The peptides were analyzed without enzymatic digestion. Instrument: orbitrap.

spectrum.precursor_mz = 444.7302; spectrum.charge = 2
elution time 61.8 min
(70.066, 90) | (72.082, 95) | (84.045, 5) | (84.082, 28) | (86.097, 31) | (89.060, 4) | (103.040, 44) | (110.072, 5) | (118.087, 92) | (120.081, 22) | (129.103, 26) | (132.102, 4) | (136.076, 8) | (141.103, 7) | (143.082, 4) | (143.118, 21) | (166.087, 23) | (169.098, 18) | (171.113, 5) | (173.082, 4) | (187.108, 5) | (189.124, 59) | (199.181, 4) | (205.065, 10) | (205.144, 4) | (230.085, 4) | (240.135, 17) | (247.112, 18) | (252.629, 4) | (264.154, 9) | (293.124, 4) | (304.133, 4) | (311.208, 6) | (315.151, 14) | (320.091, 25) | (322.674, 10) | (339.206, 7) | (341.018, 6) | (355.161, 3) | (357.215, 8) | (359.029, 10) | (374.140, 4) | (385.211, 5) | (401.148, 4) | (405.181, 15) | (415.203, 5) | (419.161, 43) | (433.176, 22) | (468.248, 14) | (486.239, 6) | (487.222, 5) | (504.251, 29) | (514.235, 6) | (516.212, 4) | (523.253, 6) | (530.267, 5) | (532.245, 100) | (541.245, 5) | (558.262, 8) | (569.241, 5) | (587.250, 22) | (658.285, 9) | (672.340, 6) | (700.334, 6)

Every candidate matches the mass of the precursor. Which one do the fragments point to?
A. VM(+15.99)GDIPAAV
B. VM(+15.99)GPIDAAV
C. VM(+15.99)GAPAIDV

A, sequence VM(+15.99)GDIPAAV.

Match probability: 99%
What each peak is:
m/z 70.066: imm P
m/z 72.082: imm V
m/z 86.097: imm L/I
m/z 118.087: y1+
m/z 141.103: internal PA-CO
m/z 143.082: internal AA
m/z 169.098: internal PA
m/z 171.113: y2-H2O+
m/z 189.124: y2+
m/z 205.065: internal M(+15.99)G
m/z 240.135: b3-CH4SO+
m/z 247.112: b2+
m/z 304.133: b3+
m/z 320.091: internal M(+15.99)GD
m/z 339.206: y4-H2O+
m/z 355.161: b4-CH4SO+
m/z 357.215: y4+
m/z 401.148: b4-H2O+
m/z 419.161: b4+
m/z 433.176: internal M(+15.99)GDI
m/z 468.248: b5-CH4SO+
m/z 504.251: a5+
m/z 514.235: b5-H2O+
m/z 532.245: b5+
m/z 672.340: a7+
m/z 700.334: b7+